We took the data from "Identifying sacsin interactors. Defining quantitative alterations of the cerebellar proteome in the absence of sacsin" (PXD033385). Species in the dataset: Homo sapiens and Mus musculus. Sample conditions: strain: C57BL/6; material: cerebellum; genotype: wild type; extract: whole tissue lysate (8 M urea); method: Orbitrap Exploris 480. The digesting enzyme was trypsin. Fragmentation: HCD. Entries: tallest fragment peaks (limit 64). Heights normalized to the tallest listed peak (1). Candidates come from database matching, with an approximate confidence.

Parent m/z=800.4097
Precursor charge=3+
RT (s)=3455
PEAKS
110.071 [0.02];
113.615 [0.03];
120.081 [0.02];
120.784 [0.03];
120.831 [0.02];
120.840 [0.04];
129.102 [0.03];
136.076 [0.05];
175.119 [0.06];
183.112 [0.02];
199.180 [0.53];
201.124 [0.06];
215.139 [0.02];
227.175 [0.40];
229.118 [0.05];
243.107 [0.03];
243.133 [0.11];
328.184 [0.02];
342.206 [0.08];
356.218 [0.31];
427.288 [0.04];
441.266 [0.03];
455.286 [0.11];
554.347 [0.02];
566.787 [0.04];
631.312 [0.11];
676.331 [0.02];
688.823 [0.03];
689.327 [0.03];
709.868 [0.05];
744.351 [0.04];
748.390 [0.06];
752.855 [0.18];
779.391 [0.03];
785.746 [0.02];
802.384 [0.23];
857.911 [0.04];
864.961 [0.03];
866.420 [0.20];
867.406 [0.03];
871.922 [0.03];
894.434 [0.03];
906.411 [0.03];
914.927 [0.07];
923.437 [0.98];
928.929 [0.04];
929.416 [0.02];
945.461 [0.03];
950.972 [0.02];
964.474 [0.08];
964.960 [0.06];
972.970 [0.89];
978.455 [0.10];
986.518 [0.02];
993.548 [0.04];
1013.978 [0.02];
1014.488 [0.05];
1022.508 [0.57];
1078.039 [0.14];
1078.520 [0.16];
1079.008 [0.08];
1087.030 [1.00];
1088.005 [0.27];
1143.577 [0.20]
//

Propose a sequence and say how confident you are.
ILEVVNQVQDEERSLQSQER
Posterior probability: 99%
Also possible: none in contention

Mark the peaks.
175.119,y1
183.112,int(SL-H2O)
199.180,a2
201.124,int(SL)
215.139,int(LE-CO)
227.175,b2
229.118,int(EV)
243.107,int(NQ)
243.133,int(LE)
328.184,int(EVV)
356.218,b3
455.286,b4
566.787,y9++
631.312,y10++
688.823,y11++
689.327,y11++ isotope
752.855,y12++
802.384,y13++
857.911,y14-NH3++
866.420,y14++
914.927,y15-NH3++
923.437,y15++
972.970,y16++
1022.508,y17++
1078.520,y18-NH3++
1087.030,y18++
1143.577,y19++

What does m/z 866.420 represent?
m/z 866.420 is identified as y14++, representing the last 14 residues (QVQDEERSLQSQER), charge 2+.

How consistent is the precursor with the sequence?
Calculated m/z: 800.4102; error: -0.6 ppm.